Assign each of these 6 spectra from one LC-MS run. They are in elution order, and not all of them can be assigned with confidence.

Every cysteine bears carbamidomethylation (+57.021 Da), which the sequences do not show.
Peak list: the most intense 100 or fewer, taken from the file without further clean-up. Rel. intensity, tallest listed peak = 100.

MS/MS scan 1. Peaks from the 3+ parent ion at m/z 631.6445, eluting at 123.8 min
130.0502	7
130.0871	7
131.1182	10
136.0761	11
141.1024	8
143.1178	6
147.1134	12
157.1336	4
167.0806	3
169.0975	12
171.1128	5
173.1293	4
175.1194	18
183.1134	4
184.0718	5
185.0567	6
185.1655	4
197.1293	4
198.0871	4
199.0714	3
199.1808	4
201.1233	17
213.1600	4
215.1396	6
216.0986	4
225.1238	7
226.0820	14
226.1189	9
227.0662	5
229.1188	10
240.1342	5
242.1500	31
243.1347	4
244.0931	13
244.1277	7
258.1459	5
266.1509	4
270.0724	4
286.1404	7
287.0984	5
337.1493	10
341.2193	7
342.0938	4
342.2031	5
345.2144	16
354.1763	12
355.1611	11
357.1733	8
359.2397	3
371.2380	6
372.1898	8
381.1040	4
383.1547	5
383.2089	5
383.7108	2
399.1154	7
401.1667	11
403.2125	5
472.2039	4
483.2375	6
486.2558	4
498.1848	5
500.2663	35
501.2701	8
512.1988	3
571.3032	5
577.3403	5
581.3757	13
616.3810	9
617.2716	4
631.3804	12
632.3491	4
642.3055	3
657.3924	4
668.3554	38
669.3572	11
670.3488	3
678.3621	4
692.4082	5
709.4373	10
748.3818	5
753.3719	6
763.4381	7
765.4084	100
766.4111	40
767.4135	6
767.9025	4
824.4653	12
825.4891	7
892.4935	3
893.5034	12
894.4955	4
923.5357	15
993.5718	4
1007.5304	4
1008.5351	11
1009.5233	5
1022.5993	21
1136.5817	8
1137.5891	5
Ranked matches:
1) [Carbamyl]-SNNGLDIQDKPPAPPMR | 0.90
Protein match: Serine/threonine-protein kinase PAK 1 (PAK1, Q13153)
Species: Homo sapiens
Fragment ions:
- y7, 765.4084
- y7 isotope, 766.4111
- y6, 668.3554
- y4, 500.2663
- y1, 175.1194
- y8, 893.5034
- y6 isotope, 669.3572
- y9, 1008.5351
- int QDK, 372.1898
- y10, 1136.5817
- y4 isotope, 501.2701
- int GLD, 286.1404
- y7 2nd isotope, 767.4135
- y4-NH3, 483.2375
- y7²⁺, 383.2089
- y5, 571.3032
- y3, 403.2125
- y7-NH3, 748.3818
- int LDI, 342.2031
- y10 isotope, 1137.5891
- int PPA, 266.1509
- int DIQD, 472.2039
- y14²⁺, 767.9025
- y7²⁺ isotope, 383.7108

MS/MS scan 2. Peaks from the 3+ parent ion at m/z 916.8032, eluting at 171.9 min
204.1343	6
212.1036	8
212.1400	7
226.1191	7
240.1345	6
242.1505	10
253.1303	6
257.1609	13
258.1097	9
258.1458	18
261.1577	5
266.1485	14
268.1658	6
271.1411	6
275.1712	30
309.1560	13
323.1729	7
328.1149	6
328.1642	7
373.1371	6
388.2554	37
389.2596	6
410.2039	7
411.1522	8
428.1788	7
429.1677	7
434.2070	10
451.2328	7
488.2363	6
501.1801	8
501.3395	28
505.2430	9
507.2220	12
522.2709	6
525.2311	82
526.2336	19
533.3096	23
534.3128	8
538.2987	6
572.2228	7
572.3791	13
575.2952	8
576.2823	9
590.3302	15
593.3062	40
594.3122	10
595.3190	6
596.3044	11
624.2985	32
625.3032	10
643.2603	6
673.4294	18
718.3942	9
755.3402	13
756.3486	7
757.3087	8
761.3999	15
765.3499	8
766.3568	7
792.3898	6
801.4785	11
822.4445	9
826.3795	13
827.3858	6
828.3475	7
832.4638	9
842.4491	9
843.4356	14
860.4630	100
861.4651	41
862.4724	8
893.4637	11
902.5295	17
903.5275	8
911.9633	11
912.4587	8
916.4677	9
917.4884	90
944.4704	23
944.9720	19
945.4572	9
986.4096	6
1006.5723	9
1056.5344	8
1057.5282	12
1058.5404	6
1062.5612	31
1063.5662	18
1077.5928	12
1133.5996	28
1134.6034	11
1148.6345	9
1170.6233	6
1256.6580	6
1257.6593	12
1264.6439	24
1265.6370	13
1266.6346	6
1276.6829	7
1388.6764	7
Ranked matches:
1) AAQGPPAPAVPPNTDVMACTQTALLQK with an M+1 precursor | 0.90
Protein match: Protein ZNRD2 (ZNRD2, O60232)
Species: Homo sapiens
Fragment ions:
- b10, 860.4630
- int PPNTD, 525.2311
- b10 isotope, 861.4651
- b7, 593.3062
- y3, 388.2554
- int PPNTDV, 624.2985
- y9, 1062.5612
- y2, 275.1712
- y10, 1133.5996
- y4, 501.3395
- y11, 1264.6439
- y17²⁺, 944.4704
- int PPAPAV, 533.3096
- y17²⁺ isotope, 944.9720
- int PPNTD isotope, 526.2336
- y2-NH3, 258.1458
- y6, 673.4294
- y9 isotope, 1063.5662
- y8, 902.5295
- b9, 761.3999
- int PPA, 266.1485
- b10-NH3, 843.4356
- y11 isotope, 1265.6370
- y2-H2O, 257.1609
- y5, 572.3791
- int PPN, 309.1560
- y10 isotope, 1134.6034
- y7, 801.4785
- b7 isotope, 594.3122
- int LQ, 242.1505
- int PPNTDV isotope, 625.3032
- b6-NH3, 505.2430
- a10, 832.4638
- b7-NH3, 576.2823
- b10-H2O, 842.4491
- precursor³⁺, 916.4677
- b10 2nd isotope, 862.4724
- int PN, 212.1036
- y8 isotope, 903.5275
- b7-H2O, 575.2952
- int PPAPAV isotope, 534.3128
- int GPPA, 323.1729
- int PPNT, 410.2039
- b4, 328.1642
- int PNTD, 428.1788
- b3, 271.1411
- int APA, 240.1345
- y3 isotope, 389.2596
- int PAV, 268.1658
- b6, 522.2709
- b7 2nd isotope, 595.3190
- y11 2nd isotope, 1266.6346
- b3-H2O, 253.1303

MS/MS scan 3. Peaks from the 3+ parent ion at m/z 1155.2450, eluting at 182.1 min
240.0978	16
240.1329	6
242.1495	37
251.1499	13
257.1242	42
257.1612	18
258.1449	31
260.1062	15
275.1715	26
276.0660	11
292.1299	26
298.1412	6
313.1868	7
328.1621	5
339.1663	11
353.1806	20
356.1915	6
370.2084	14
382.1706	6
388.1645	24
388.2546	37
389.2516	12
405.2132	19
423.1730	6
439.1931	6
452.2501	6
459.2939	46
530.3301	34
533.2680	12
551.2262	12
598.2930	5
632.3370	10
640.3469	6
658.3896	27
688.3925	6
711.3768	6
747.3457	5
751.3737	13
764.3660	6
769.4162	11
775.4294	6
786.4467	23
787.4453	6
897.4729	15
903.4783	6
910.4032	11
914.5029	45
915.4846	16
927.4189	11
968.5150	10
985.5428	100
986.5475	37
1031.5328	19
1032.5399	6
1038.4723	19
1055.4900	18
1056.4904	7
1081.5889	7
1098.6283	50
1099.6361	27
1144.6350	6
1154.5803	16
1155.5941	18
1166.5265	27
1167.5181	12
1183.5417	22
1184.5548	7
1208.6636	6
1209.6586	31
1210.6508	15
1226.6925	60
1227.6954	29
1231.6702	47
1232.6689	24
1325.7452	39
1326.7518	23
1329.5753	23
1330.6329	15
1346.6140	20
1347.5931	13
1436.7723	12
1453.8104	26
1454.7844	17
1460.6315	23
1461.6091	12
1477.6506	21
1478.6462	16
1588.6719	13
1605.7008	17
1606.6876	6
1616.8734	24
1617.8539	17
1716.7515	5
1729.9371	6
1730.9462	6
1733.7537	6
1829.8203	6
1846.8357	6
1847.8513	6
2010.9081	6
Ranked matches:
1) QLQEQHYQQYMQQLYQVQLAQQQAALQK with an M+1 precursor | 0.70
2) QLQEQHYQQYMQQ[Deamidated]LYQVQLAQQQAALQK | 0.10
3) QLQEQHYQQYMQQLYQ[Deamidated]VQLAQQQAALQK | 0.05
4) none of these | 0.15
Protein match: Golgi resident protein GCP60 (ACBD3, Q9H3P7)
Species: Homo sapiens
Fragment ions (best match):
- y9, 985.5428
- y11, 1226.6925
- y10, 1098.6283
- y4, 459.2939
- y8, 914.5029
- int QQ, 257.1242
- y12, 1325.7452
- y9 isotope, 986.5475
- b2, 242.1495
- y3, 388.2546
- y5, 530.3301
- y2-NH3, 258.1449
- y11-NH3, 1209.6586
- y11 isotope, 1227.6954
- b9-NH3, 1166.5265
- y6, 658.3896
- y10 isotope, 1099.6361
- int YQ, 292.1299
- y2, 275.1715
- y13, 1453.8104
- int MQQ, 388.1645
- y14, 1616.8734
- b11-NH3, 1460.6315
- y12 isotope, 1326.7518
- b10-NH3, 1329.5753
- y7, 786.4467
- b9, 1183.5417
- b11, 1477.6506
- b10, 1346.6140
- b3-NH3, 353.1806
- b8-NH3, 1038.4723
- int QLY, 405.2132
- y2-H2O, 257.1612
- b8, 1055.4900
- b12, 1605.7008
- b11 isotope, 1478.6462
- y8-NH3, 897.4729
- int MQ, 260.1062
- b21-NH3²⁺, 1330.6329
- b3, 370.2084
- b12-NH3, 1588.6719
- y13-NH3, 1436.7723
- int QQYM, 551.2262
- int QQLY, 533.2680
- y7-NH3, 769.4162
- b7, 927.4189
- b7-NH3, 910.4032
- y9-NH3, 968.5150
- b8 isotope, 1056.4904
- y10-NH3, 1081.5889
- int QLA, 313.1868
- b9 isotope, 1184.5548
- y15 isotope, 1730.9462
- b14, 1846.8357
- b14 isotope, 1847.8513
- b6, 764.3660
- y7 isotope, 787.4453
- y15, 1729.9371
- b14-NH3, 1829.8203
- b13, 1733.7537
- int QVQ, 356.1915
- int AQQ, 328.1621
- b13-NH3, 1716.7515
- b6-NH3, 747.3457

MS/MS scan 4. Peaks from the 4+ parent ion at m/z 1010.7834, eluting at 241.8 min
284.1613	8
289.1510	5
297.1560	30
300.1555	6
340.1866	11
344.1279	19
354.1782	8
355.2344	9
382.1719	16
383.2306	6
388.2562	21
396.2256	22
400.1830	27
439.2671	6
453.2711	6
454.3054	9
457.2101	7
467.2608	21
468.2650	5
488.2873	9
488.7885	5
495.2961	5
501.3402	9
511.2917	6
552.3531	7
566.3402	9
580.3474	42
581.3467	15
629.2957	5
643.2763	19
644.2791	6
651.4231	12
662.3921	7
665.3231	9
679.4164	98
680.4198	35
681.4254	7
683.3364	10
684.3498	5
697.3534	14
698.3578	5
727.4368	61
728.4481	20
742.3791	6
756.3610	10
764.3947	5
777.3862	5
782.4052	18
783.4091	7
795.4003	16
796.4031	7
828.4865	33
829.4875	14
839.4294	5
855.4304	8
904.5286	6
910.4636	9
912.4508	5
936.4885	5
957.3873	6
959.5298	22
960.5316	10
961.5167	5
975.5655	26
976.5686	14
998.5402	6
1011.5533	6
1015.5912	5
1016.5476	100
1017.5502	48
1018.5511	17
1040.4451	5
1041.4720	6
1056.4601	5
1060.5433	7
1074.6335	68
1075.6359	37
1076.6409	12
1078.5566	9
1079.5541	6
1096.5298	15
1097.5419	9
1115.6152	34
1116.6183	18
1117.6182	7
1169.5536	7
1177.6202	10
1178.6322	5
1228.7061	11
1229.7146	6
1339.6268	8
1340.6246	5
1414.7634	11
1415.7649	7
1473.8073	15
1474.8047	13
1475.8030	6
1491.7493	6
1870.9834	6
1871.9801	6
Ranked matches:
1) PQAGLIVPQAVPSSQPSVVGAGEPMDLGELVGMTPEIIQK | 0.99
Protein match: Pre-mRNA-processing factor 19 (PRPF19, Q9UMS4)
Species: Homo sapiens
Fragment ions:
- y9, 1016.5476
- b7, 679.4164
- b11, 1074.6335
- y6, 727.4368
- y9 isotope, 1017.5502
- b6, 580.3474
- b11 isotope, 1075.6359
- b7 isotope, 680.4198
- y10, 1115.6152
- y7, 828.4865
- b3, 297.1560
- int PSSQ, 400.1830
- b10, 975.5655
- y8, 959.5298
- int VPQA, 396.2256
- b5, 467.2608
- y3, 388.2562
- int PMD, 344.1279
- int PMDLGE, 643.2763
- y10 isotope, 1116.6183
- y9 2nd isotope, 1018.5511
- b15, 1473.8073
- b6 isotope, 581.3467
- b10 isotope, 976.5686
- y7 isotope, 829.4875
- b15 isotope, 1474.8047
- a7, 651.4231
- b11 2nd isotope, 1076.6409
- y13, 1414.7634
- int PEI, 340.1866
- y11, 1228.7061
- y8 isotope, 960.5316
- y4, 501.3402
- int IIQ, 355.2344
- b4, 354.1782
- int VPS, 284.1613
- y13 isotope, 1415.7649
- int PMDL, 457.2101
- b7 2nd isotope, 681.4254
- y10 2nd isotope, 1117.6182
- a6, 552.3531
- b7-NH3, 662.3921
- int PEII, 453.2711
- b9, 904.5286
- a5, 439.2671
- int PSVV, 383.2306
- y17 isotope, 1871.9801
- int LGE, 300.1555
- y17, 1870.9834
- int PSVVGA, 511.2917
- y9-H2O, 998.5402
- y11 isotope, 1229.7146
- b15 2nd isotope, 1475.8030
- int PMDLGE isotope, 644.2791
- b5 isotope, 468.2650

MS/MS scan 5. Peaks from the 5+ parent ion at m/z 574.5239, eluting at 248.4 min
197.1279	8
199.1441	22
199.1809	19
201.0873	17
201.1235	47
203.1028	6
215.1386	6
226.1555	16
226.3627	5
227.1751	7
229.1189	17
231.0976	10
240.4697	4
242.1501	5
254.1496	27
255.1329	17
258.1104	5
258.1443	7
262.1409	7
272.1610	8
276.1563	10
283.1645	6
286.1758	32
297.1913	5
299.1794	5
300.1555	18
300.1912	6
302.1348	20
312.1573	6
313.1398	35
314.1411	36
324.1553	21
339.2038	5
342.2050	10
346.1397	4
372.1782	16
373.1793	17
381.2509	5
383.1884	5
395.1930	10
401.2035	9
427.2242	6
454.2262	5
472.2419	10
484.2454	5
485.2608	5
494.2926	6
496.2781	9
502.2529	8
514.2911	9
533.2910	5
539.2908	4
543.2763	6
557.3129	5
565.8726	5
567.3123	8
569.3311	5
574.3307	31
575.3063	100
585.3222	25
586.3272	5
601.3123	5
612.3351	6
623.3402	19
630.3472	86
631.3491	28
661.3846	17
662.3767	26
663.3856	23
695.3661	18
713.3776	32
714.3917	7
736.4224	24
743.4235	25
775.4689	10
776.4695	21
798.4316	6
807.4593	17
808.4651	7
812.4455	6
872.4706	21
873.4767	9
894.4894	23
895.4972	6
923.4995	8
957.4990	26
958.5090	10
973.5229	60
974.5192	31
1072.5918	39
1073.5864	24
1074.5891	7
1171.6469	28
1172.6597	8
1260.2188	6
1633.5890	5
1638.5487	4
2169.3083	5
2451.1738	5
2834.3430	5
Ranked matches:
1) TALLDAAGVASLLTTAEVVVTEIPKEEK | 0.98
Protein match: 60 kDa heat shock protein, mitochondrial (HSPD1, P10809)
Species: Homo sapiens
Fragment ions:
- y5, 630.3472
- y8, 973.5229
- y9, 1072.5918
- b8, 713.3776
- b3, 286.1758
- y8 isotope, 974.5192
- y5 isotope, 631.3491
- y10, 1171.6469
- int ASL-H2O, 254.1496
- b6, 585.3222
- y6, 743.4235
- y9 isotope, 1073.5864
- y7, 872.4706
- int TAE, 302.1348
- int LDA, 300.1555
- b8-H2O, 695.3661
- y2, 276.1563
- b5-H2O, 496.2781
- y7 isotope, 873.4767
- b5, 514.2911
- int TAEV, 401.2035
- b6-H2O, 567.3123
- y10 isotope, 1172.6597
- int ASL, 272.1610
- y2-H2O, 258.1443
- y9 2nd isotope, 1074.5891
- int VVT, 300.1912
- y5-H2O, 612.3351
- b9, 812.4455
- y3²⁺, 203.1028
- b4-H2O, 381.2509
- b6 isotope, 586.3272
- int DAA, 258.1104
- y4, 533.2910

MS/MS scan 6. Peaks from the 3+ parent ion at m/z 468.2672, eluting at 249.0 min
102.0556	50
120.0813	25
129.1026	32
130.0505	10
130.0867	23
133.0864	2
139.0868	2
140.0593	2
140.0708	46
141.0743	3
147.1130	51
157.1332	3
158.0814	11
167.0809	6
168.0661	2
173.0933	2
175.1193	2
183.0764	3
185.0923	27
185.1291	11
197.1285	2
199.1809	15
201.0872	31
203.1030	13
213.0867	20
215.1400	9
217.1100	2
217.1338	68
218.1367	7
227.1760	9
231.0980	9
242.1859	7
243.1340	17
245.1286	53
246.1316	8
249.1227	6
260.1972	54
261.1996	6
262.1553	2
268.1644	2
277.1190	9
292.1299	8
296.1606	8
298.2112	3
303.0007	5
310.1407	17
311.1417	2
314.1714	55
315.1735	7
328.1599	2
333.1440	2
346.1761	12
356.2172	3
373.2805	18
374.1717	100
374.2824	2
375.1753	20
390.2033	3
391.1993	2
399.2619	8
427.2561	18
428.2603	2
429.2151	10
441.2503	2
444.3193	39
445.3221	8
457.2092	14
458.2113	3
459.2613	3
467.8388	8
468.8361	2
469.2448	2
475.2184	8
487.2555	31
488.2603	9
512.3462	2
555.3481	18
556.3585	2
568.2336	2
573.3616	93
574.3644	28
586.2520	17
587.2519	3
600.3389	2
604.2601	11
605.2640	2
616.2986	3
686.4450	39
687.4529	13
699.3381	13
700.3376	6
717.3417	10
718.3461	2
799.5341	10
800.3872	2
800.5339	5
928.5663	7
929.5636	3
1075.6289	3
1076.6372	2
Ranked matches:
1) ETPFELIEALLK | 0.99
Protein match: ATP-dependent RNA helicase A (DHX9, Q08211)
Species: Homo sapiens
Fragment ions:
- int PFE, 374.1717
- y5, 573.3616
- int PF-CO, 217.1338
- int IEA, 314.1714
- y2, 260.1972
- int PF, 245.1286
- y1, 147.1130
- a1, 102.0556
- y4, 444.3193
- y6, 686.4450
- y1-H2O, 129.1026
- int EA, 201.0872
- int PFEL, 487.2555
- y5 isotope, 574.3644
- imm F, 120.0813
- y1-NH3, 130.0867
- b2-H2O, 213.0867
- int PFE isotope, 375.1753
- int LIEA, 427.2561
- y3, 373.2805
- y5-H2O, 555.3481
- int EL, 243.1340
- b3-H2O, 310.1407
- b5-H2O, 586.2520
- int LI-CO, 199.1809
- b4-H2O, 457.2092
- b6-H2O, 699.3381
- y6 isotope, 687.4529
- a2, 203.1030
- int TPF, 346.1761
- int AL, 185.1291
- b5, 604.2601
- b6, 717.3417
- y7, 799.5341
- int FE, 277.1190
- b2, 231.0980
- int EL-CO, 215.1400
- int PFEL isotope, 488.2603
- int LI, 227.1760
- y4 isotope, 445.3221
- int IEA-H2O, 296.1606
- b4, 475.2184
- int PF isotope, 246.1316
- y2-H2O, 242.1859
- y8, 928.5663
- int PF-CO isotope, 218.1367
- int IEA isotope, 315.1735
- y2 isotope, 261.1996
- b6-H2O isotope, 700.3376
- int FE-CO, 249.1227
- y7 isotope, 800.5339
- int FEL, 390.2033
- int EA-H2O, 183.0764
- b5-H2O isotope, 587.2519
- int AL-CO, 157.1332
- y9, 1075.6289
- int ELI, 356.2172
- y8 isotope, 929.5636
- b4-H2O isotope, 458.2113
- int ALL, 298.2112
- b3-H2O isotope, 311.1417
- int LIEA isotope, 428.2603
- int EA-CO, 173.0933
- y3 isotope, 374.2824
- b6 isotope, 718.3461
- int PFELI, 600.3389
- y9 isotope, 1076.6372
- b5 isotope, 605.2640

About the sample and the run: The sample originates from Homo sapiens. The sample: material: cell line; strain: OVCAR3. The protease used was trypsin. Tandem mass spectra were obtained by HCD.